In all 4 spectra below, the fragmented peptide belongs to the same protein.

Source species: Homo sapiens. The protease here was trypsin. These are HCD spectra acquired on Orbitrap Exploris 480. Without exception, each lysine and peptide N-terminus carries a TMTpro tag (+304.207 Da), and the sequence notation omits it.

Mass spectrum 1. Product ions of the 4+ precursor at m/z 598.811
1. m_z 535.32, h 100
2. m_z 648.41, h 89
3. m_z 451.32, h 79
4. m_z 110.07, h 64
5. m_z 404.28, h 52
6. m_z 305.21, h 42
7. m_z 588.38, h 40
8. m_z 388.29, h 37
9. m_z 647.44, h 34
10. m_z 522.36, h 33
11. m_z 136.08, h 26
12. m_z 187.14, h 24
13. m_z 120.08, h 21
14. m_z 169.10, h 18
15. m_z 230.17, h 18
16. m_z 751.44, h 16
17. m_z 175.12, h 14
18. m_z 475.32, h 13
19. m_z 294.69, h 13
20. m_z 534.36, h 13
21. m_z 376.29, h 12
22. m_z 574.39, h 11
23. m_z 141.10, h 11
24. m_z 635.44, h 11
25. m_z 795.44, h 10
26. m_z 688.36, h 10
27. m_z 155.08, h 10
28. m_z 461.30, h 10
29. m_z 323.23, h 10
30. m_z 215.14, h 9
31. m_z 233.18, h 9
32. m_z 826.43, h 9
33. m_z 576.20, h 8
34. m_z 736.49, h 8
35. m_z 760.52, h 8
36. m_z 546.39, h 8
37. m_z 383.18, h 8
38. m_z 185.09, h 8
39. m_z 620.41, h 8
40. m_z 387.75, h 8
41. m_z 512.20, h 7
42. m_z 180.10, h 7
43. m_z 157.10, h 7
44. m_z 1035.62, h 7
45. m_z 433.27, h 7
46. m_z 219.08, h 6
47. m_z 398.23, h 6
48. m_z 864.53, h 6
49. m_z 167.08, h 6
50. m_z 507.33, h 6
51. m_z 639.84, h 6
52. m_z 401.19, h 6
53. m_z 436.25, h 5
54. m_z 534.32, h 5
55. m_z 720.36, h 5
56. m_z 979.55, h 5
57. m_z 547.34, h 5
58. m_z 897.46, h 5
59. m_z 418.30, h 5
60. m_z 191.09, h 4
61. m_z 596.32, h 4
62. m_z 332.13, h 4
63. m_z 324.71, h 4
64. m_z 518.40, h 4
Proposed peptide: VMLM[Oxidation]ASPSM[Oxidation]EDLYHK
P(correct): 0.99
Explained peaks:
1. m_z 535.32, h 100, annotation b(2)
2. m_z 648.41, h 89, annotation b(3)
3. m_z 451.32, h 79, annotation y(1)
4. m_z 110.07, h 64, annotation imm(H)
5. m_z 404.28, h 52, annotation b(1)
6. m_z 305.21, h 42, annotation whole tag
7. m_z 588.38, h 40, annotation y(2)
8. m_z 388.29, h 37, annotation none
9. m_z 647.44, h 34, annotation none
10. m_z 522.36, h 33, annotation none
11. m_z 136.08, h 26, annotation imm(Y)
12. m_z 187.14, h 24, annotation none
13. m_z 120.08, h 21, annotation none
14. m_z 169.10, h 18, annotation none
15. m_z 230.17, h 18, annotation none
16. m_z 751.44, h 16, annotation y(3)
17. m_z 175.12, h 14, annotation none
18. m_z 475.32, h 13, annotation none
19. m_z 294.69, h 13, annotation y(2)^2
20. m_z 534.36, h 13, annotation none
21. m_z 376.29, h 12, annotation a(1)
22. m_z 574.39, h 11, annotation none
23. m_z 141.10, h 11, annotation none
24. m_z 635.44, h 11, annotation none
25. m_z 795.44, h 10, annotation b(4)
26. m_z 688.36, h 10, annotation y(9)-64^2
27. m_z 155.08, h 10, annotation none
28. m_z 461.30, h 10, annotation none
29. m_z 323.23, h 10, annotation none
30. m_z 215.14, h 9, annotation none
31. m_z 233.18, h 9, annotation none
32. m_z 826.43, h 9, annotation none
33. m_z 576.20, h 8, annotation int. PSM[Oxidation]ED
34. m_z 736.49, h 8, annotation none
35. m_z 760.52, h 8, annotation none
36. m_z 546.39, h 8, annotation none
37. m_z 383.18, h 8, annotation none
38. m_z 185.09, h 8, annotation int. SP
39. m_z 620.41, h 8, annotation a(3)
40. m_z 387.75, h 8, annotation none
41. m_z 512.20, h 7, annotation none
42. m_z 180.10, h 7, annotation none
43. m_z 157.10, h 7, annotation int. SP-28
44. m_z 1035.62, h 7, annotation none
45. m_z 433.27, h 7, annotation none
46. m_z 219.08, h 6, annotation int. M[Oxidation]A
47. m_z 398.23, h 6, annotation none
48. m_z 864.53, h 6, annotation y(4)
49. m_z 167.08, h 6, annotation int. SP-18
50. m_z 507.33, h 6, annotation a(2)
51. m_z 639.84, h 6, annotation none
52. m_z 401.19, h 6, annotation none
53. m_z 436.25, h 5, annotation none
54. m_z 534.32, h 5, annotation none
55. m_z 720.36, h 5, annotation y(9)^2
56. m_z 979.55, h 5, annotation y(5)
57. m_z 547.34, h 5, annotation none
58. m_z 897.46, h 5, annotation none
59. m_z 418.30, h 5, annotation none
60. m_z 191.09, h 4, annotation int. M[Oxidation]A-28
61. m_z 596.32, h 4, annotation none
62. m_z 332.13, h 4, annotation int. PSM[Oxidation]
63. m_z 324.71, h 4, annotation none
64. m_z 518.40, h 4, annotation none

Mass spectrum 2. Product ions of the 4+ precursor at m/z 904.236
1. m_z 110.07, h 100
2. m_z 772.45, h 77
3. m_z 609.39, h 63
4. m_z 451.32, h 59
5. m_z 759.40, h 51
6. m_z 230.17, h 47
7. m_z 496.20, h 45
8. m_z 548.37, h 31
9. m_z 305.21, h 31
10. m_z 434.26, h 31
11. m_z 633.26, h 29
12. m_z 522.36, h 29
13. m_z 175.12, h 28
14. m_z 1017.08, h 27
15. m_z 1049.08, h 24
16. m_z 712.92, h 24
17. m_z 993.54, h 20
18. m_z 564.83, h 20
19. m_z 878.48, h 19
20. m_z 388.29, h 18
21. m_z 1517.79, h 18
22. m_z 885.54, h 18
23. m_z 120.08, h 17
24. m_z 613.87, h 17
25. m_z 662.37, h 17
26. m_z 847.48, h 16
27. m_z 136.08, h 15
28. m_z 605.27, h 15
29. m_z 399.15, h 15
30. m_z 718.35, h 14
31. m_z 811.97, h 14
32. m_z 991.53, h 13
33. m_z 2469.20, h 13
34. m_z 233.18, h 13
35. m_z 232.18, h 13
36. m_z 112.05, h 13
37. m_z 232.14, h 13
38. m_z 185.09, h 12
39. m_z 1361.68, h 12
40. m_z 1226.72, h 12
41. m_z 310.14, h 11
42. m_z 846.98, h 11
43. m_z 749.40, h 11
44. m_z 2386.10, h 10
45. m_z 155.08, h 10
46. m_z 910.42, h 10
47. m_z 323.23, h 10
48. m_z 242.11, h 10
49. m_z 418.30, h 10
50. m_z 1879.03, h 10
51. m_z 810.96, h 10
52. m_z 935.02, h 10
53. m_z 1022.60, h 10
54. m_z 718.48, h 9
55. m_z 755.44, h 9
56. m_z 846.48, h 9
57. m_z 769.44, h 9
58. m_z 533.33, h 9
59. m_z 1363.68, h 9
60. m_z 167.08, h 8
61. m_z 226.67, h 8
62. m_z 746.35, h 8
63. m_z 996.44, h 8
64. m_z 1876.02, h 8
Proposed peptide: EVESLEKNM[Oxidation]AILDPPDADHLYSAK
P(correct): 0.99
Explained peaks:
1. m_z 110.07, h 100, annotation imm(H)
2. m_z 772.45, h 77, annotation y(4)
3. m_z 609.39, h 63, annotation y(3)
4. m_z 451.32, h 59, annotation y(1)
5. m_z 759.40, h 51, annotation y(11)^2
6. m_z 230.17, h 47, annotation none
7. m_z 496.20, h 45, annotation int. PPDAD
8. m_z 548.37, h 31, annotation none
9. m_z 305.21, h 31, annotation whole tag
10. m_z 434.26, h 31, annotation b(1)
11. m_z 633.26, h 29, annotation int. PPDADH
12. m_z 522.36, h 29, annotation y(2)
13. m_z 175.12, h 28, annotation none
14. m_z 1017.08, h 27, annotation none
15. m_z 1049.08, h 24, annotation b(13)^2
16. m_z 712.92, h 24, annotation none
17. m_z 993.54, h 20, annotation none
18. m_z 564.83, h 20, annotation none
19. m_z 878.48, h 19, annotation b(10)^2
20. m_z 388.29, h 18, annotation none
21. m_z 1517.79, h 18, annotation y(11)
22. m_z 885.54, h 18, annotation y(5)
23. m_z 120.08, h 17, annotation none
24. m_z 613.87, h 17, annotation none
25. m_z 662.37, h 17, annotation b(3)
26. m_z 847.48, h 16, annotation none
27. m_z 136.08, h 15, annotation imm(Y)
28. m_z 605.27, h 15, annotation none
29. m_z 399.15, h 15, annotation int. PDAD
30. m_z 718.35, h 14, annotation none
31. m_z 811.97, h 14, annotation none
32. m_z 991.53, h 13, annotation b(6)
33. m_z 2469.20, h 13, annotation none
34. m_z 233.18, h 13, annotation none
35. m_z 232.18, h 13, annotation none
36. m_z 112.05, h 13, annotation none
37. m_z 232.14, h 13, annotation none
38. m_z 185.09, h 12, annotation none
39. m_z 1361.68, h 12, annotation none
40. m_z 1226.72, h 12, annotation none
41. m_z 310.14, h 11, annotation int. DPP
42. m_z 846.98, h 11, annotation none
43. m_z 749.40, h 11, annotation b(4)
44. m_z 2386.10, h 10, annotation none
45. m_z 155.08, h 10, annotation none
46. m_z 910.42, h 10, annotation none
47. m_z 323.23, h 10, annotation none
48. m_z 242.11, h 10, annotation none
49. m_z 418.30, h 10, annotation none
50. m_z 1879.03, h 10, annotation none
51. m_z 810.96, h 10, annotation none
52. m_z 935.02, h 10, annotation b(11)^2
53. m_z 1022.60, h 10, annotation y(6)
54. m_z 718.48, h 9, annotation none
55. m_z 755.44, h 9, annotation none
56. m_z 846.48, h 9, annotation none
57. m_z 769.44, h 9, annotation b(8)^2
58. m_z 533.33, h 9, annotation b(2)
59. m_z 1363.68, h 9, annotation none
60. m_z 167.08, h 8, annotation none
61. m_z 226.67, h 8, annotation none
62. m_z 746.35, h 8, annotation none
63. m_z 996.44, h 8, annotation none
64. m_z 1876.02, h 8, annotation none

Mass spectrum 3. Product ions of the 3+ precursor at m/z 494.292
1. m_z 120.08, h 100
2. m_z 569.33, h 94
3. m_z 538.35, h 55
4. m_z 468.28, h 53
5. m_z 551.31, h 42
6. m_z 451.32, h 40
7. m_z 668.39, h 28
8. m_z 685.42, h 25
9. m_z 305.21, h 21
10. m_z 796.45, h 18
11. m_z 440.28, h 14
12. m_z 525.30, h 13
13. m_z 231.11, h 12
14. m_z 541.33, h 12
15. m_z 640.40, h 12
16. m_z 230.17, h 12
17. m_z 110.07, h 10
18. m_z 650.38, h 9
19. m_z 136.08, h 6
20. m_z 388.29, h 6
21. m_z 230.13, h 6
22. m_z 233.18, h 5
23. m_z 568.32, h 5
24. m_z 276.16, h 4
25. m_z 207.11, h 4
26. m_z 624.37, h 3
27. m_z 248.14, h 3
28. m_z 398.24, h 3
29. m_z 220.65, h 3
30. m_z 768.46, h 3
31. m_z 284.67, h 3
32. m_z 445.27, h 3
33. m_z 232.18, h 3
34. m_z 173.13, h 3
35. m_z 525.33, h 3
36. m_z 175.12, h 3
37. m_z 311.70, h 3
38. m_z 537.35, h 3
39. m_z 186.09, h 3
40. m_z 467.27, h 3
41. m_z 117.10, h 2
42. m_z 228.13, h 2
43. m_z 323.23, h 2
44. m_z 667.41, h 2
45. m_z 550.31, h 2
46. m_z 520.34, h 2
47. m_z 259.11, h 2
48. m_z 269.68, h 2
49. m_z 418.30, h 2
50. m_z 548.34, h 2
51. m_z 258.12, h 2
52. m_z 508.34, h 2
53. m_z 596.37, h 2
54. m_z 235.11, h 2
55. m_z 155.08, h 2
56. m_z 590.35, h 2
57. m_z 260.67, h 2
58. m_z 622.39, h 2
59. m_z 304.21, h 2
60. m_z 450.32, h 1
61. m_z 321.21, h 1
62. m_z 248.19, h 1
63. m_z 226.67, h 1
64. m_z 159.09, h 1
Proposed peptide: YTVQFSK
P(correct): 0.99
Explained peaks:
1. m_z 120.08, h 100, annotation imm(F)
2. m_z 569.33, h 94, annotation b(2)
3. m_z 538.35, h 55, annotation y(2)
4. m_z 468.28, h 53, annotation b(1)
5. m_z 551.31, h 42, annotation b(2)-18
6. m_z 451.32, h 40, annotation y(1)
7. m_z 668.39, h 28, annotation b(3)
8. m_z 685.42, h 25, annotation y(3)
9. m_z 305.21, h 21, annotation whole tag
10. m_z 796.45, h 18, annotation b(4)
11. m_z 440.28, h 14, annotation a(1)
12. m_z 525.30, h 13, annotation none
13. m_z 231.11, h 12, annotation none
14. m_z 541.33, h 12, annotation a(2)
15. m_z 640.40, h 12, annotation a(3)
16. m_z 230.17, h 12, annotation none
17. m_z 110.07, h 10, annotation none
18. m_z 650.38, h 9, annotation b(3)-18
19. m_z 136.08, h 6, annotation imm(Y)
20. m_z 388.29, h 6, annotation none
21. m_z 230.13, h 6, annotation none
22. m_z 233.18, h 5, annotation none
23. m_z 568.32, h 5, annotation none
24. m_z 276.16, h 4, annotation none
25. m_z 207.11, h 4, annotation int. FS-28
26. m_z 624.37, h 3, annotation none
27. m_z 248.14, h 3, annotation none
28. m_z 398.24, h 3, annotation y(4)-18^2
29. m_z 220.65, h 3, annotation none
30. m_z 768.46, h 3, annotation a(4)
31. m_z 284.67, h 3, annotation none
32. m_z 445.27, h 3, annotation none
33. m_z 232.18, h 3, annotation none
34. m_z 173.13, h 3, annotation none
35. m_z 525.33, h 3, annotation none
36. m_z 175.12, h 3, annotation none
37. m_z 311.70, h 3, annotation none
38. m_z 537.35, h 3, annotation none
39. m_z 186.09, h 3, annotation none
40. m_z 467.27, h 3, annotation none
41. m_z 117.10, h 2, annotation none
42. m_z 228.13, h 2, annotation int. VQ
43. m_z 323.23, h 2, annotation none
44. m_z 667.41, h 2, annotation y(3)-18
45. m_z 550.31, h 2, annotation none
46. m_z 520.34, h 2, annotation y(2)-18
47. m_z 259.11, h 2, annotation none
48. m_z 269.68, h 2, annotation y(2)^2
49. m_z 418.30, h 2, annotation none
50. m_z 548.34, h 2, annotation none
51. m_z 258.12, h 2, annotation none
52. m_z 508.34, h 2, annotation none
53. m_z 596.37, h 2, annotation none
54. m_z 235.11, h 2, annotation int. FS
55. m_z 155.08, h 2, annotation none
56. m_z 590.35, h 2, annotation none
57. m_z 260.67, h 2, annotation y(2)-18^2
58. m_z 622.39, h 2, annotation none
59. m_z 304.21, h 2, annotation none
60. m_z 450.32, h 1, annotation none
61. m_z 321.21, h 1, annotation none
62. m_z 248.19, h 1, annotation none
63. m_z 226.67, h 1, annotation none
64. m_z 159.09, h 1, annotation none

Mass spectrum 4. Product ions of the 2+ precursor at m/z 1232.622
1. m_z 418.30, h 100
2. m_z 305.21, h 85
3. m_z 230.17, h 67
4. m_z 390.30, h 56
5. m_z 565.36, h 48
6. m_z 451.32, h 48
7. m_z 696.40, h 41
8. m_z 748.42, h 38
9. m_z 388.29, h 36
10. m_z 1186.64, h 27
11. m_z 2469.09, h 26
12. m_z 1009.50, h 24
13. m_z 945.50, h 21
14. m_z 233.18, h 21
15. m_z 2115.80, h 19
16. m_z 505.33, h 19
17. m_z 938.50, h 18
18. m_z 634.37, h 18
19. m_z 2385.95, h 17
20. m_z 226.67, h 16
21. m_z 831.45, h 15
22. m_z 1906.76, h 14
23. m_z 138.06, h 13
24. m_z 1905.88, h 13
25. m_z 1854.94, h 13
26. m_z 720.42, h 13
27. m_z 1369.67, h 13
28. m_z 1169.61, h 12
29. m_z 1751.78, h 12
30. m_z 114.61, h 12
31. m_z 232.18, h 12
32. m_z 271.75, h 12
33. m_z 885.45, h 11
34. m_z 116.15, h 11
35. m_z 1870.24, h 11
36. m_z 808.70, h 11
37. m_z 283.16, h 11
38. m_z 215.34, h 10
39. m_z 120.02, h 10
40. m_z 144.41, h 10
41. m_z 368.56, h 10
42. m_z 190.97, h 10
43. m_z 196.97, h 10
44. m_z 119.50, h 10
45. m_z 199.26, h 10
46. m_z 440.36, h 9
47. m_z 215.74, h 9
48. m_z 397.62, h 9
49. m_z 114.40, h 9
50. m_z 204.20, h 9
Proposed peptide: ISENM[Oxidation]NLQFENQMNK
P(correct): 0.99
Explained peaks:
1. m_z 418.30, h 100, annotation b(1)
2. m_z 305.21, h 85, annotation whole tag
3. m_z 230.17, h 67, annotation none
4. m_z 390.30, h 56, annotation a(1)
5. m_z 565.36, h 48, annotation y(2)
6. m_z 451.32, h 48, annotation y(1)
7. m_z 696.40, h 41, annotation y(3)
8. m_z 748.42, h 38, annotation b(4)
9. m_z 388.29, h 36, annotation none
10. m_z 1186.64, h 27, annotation b(8)-64
11. m_z 2469.09, h 26, annotation none
12. m_z 1009.50, h 24, annotation b(6)
13. m_z 945.50, h 21, annotation b(6)-64
14. m_z 233.18, h 21, annotation none
15. m_z 2115.80, h 19, annotation none
16. m_z 505.33, h 19, annotation b(2)
17. m_z 938.50, h 18, annotation y(5)
18. m_z 634.37, h 18, annotation b(3)
19. m_z 2385.95, h 17, annotation none
20. m_z 226.67, h 16, annotation none
21. m_z 831.45, h 15, annotation b(5)-64
22. m_z 1906.76, h 14, annotation none
23. m_z 138.06, h 13, annotation none
24. m_z 1905.88, h 13, annotation none
25. m_z 1854.94, h 13, annotation none
26. m_z 720.42, h 13, annotation a(4)
27. m_z 1369.67, h 13, annotation none
28. m_z 1169.61, h 12, annotation none
29. m_z 1751.78, h 12, annotation none
30. m_z 114.61, h 12, annotation none
31. m_z 232.18, h 12, annotation none
32. m_z 271.75, h 12, annotation none
33. m_z 885.45, h 11, annotation none
34. m_z 116.15, h 11, annotation none
35. m_z 1870.24, h 11, annotation none
36. m_z 808.70, h 11, annotation none
37. m_z 283.16, h 11, annotation none
38. m_z 215.34, h 10, annotation none
39. m_z 120.02, h 10, annotation none
40. m_z 144.41, h 10, annotation none
41. m_z 368.56, h 10, annotation none
42. m_z 190.97, h 10, annotation none
43. m_z 196.97, h 10, annotation none
44. m_z 119.50, h 10, annotation none
45. m_z 199.26, h 10, annotation none
46. m_z 440.36, h 9, annotation none
47. m_z 215.74, h 9, annotation none
48. m_z 397.62, h 9, annotation none
49. m_z 114.40, h 9, annotation none
50. m_z 204.20, h 9, annotation none

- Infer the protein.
  Cell division cycle and apoptosis regulator protein 1 (CCAR1, Q8IX12).

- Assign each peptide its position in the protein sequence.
  YTVQFSK (362-368), EVESLEKNMAILDPPDADHLYSAK (425-448), VMLMASPSMEDLYHK (449-463), ISENMNLQFENQMNK (1099-1113).

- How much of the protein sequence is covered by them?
  61/1150 residues (5%).